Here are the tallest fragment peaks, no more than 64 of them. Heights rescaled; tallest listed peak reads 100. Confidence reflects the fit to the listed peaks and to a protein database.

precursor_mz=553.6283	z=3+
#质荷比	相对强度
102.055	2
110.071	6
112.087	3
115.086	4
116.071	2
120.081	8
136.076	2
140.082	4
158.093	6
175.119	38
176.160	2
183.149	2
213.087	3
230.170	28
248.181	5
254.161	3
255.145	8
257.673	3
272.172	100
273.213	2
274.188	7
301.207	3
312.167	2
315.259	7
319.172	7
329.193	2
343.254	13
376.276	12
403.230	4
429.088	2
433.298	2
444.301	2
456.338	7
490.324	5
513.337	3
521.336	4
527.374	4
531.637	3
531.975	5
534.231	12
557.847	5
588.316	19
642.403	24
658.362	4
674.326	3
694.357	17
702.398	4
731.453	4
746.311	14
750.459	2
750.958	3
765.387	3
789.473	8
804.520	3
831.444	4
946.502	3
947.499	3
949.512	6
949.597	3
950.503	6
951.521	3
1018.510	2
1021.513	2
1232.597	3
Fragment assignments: 175.12 y1, 272.17 y2, 343.25 b1, 456.34 b2, 527.37 b3, 642.40 b4, 789.47 b5, 588.32 b8 2+, 694.36 b10 2+, 158.09 y1-NH3, 254.16 y2-H2O, 255.15 y2-NH3, 315.26 a1, 213.09 int. DP, 534.23 int. DFRD, 112.09 imm. R-NH3, 120.08 imm. F, 230.17 cleaved tag
Matches:
1. [+229.1629]-LIADFRDDPDPR (0.99)
Chemical formula: C70[13C]4H116N19[15N]O23
Monoisotopic mass: 1657.8627 Da
Error: +0.2 ppm
Explained intensity: 64%
Backbone bonds with an ion: 8 of 11
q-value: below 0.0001
Taxon: Rattus norvegicus
Stretches of unproven order: R6-D8, P9-D10

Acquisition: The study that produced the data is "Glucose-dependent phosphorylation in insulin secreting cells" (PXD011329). Organism of origin: Rattus norvegicus. Recorded for this sample: strain: INS-1E; material: cell lysate; medium: Krebs-Ringer bicarbonate HEPES buffer; multiplexed conditions: high glucose 16.7 mM and low glucose 2.5 mM at 5, 30 and 60 min. Peptides were generated by digestion with trypsin. Instrument for these spectra: LTQ Orbitrap Elite.